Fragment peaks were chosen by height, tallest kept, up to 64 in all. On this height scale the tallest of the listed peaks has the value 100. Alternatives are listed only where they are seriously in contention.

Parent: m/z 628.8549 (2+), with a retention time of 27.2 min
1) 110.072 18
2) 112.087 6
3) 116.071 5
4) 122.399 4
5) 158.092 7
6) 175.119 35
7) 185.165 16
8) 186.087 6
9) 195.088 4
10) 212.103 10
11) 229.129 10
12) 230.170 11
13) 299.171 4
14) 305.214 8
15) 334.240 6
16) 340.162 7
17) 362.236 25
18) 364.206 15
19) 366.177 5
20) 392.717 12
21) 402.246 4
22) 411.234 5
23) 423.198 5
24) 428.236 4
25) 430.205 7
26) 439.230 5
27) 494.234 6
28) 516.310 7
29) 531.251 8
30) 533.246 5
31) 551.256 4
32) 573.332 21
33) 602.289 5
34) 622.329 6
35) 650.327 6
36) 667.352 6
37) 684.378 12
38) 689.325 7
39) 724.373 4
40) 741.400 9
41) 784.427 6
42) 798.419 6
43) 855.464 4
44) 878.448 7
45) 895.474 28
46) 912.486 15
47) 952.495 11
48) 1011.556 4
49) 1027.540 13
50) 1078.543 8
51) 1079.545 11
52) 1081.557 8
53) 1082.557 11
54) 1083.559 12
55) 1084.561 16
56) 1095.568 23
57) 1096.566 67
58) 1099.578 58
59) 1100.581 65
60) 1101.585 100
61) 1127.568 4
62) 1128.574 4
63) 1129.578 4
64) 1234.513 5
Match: [TMTpro]-GPGGPGGAGVAR [confident]
Chemical formula: C47[13C]7H90N16[15N]2O16
Monoisotopic mass: 1255.6958 Da
Precursor error: -0.4 ppm
Matched intensity: 32%
Protein: Neurogranin (NRGN, Q92686)
Protein positions: 57-68
Protein's organism: Homo sapiens
Measured neutral mass: 1255.695 Da
Order not fixed by the main ion series: P5-G7
Annotated peaks: {"y1": 175.119, "y4": 402.246, "y8": 684.378, "y9": 741.400, "y10": 798.419, "y11": 895.474, "b1": 362.236, "b3": 516.310, "b4": 573.332, "b7": 784.427, "b8": 855.464, "b9": 912.486, "b10": 1011.556, "y1-NH3": 158.092, "y2-NH3": 229.129, "y8-NH3": 667.352, "y9-NH3": 724.373, "y11-NH3": 878.448, "a1": 334.240, "int GGA": 186.087, "int PGG": 212.103, "int AGVA": 299.171, "int PGGAG": 340.162, "int PGGPG": 366.177, "int PGGPGG": 423.198, "int PGGAGV": 439.230, "immonium R-NH3": 112.087, "cleaved tag": 305.214}

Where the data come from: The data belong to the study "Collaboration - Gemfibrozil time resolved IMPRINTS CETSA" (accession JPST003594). Organism of origin: Homo sapiens. Recorded for this sample: strain: PC3; fraction: 5. enzyme=trypsin. Tandem mass spectra were obtained on Q Exactive by means of HCD fragmentation.